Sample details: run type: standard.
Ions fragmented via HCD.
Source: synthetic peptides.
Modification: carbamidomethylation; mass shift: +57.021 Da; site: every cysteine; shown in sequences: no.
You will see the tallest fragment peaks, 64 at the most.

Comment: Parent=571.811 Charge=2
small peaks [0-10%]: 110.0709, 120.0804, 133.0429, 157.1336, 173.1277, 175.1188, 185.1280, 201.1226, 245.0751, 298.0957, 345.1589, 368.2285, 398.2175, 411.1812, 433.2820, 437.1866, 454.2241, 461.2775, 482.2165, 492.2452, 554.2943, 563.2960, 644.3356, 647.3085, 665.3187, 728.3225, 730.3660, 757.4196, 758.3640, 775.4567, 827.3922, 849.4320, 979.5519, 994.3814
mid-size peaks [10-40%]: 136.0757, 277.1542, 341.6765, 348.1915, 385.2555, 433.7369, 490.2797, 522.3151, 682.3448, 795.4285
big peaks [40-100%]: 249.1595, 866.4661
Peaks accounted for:
| m/z | ion |
|---|---|
| 175.1188 | y1+ +R |
| 385.2555 | y3+ +PL |
| 522.3151 | y4+ +H |
| 682.3448 | y5+ +C |
| 341.6765 | y5++ |
| 795.4285 | y6+ +I |
| 398.2175 | y6++ |
| 866.4661 | y7+ +A |
| 433.7369 | y7++ |
| 979.5519 | y8+ +I |
| 490.2797 | y8++ |
| 277.1542 | b2+ +YI |
| 348.1915 | b3+ +A |
| 461.2775 | b4+ +I |
| 758.3640 | b6+ +CH |
| 368.2285 | y3-NH3+ |
| 665.3187 | y5-NH3+ |
| 849.4320 | y7-NH3+ |
| 249.1595 | a2+ |
| 433.2820 | a4+ |
| 730.3660 | a6+ |
| 563.2960 | precursor-NH3++ |
| 157.1336 | int. IA-CO |
| 185.1280 | int. IA |
| 298.0957 | int. CH |
| 345.1589 | int. AIC |
| 411.1812 | int. ICH |
| 482.2165 | int. AICH |
| 110.0709 | immonium H |
| 133.0429 | immonium C(cam) |
| 136.0757 | immonium Y |
Suggested sequence: YIAICHPLR - 99%
Modified residues: only the fixed ones; Precursor neutral mass: 1141.607 Da; Stretches of unproven order: P7-L8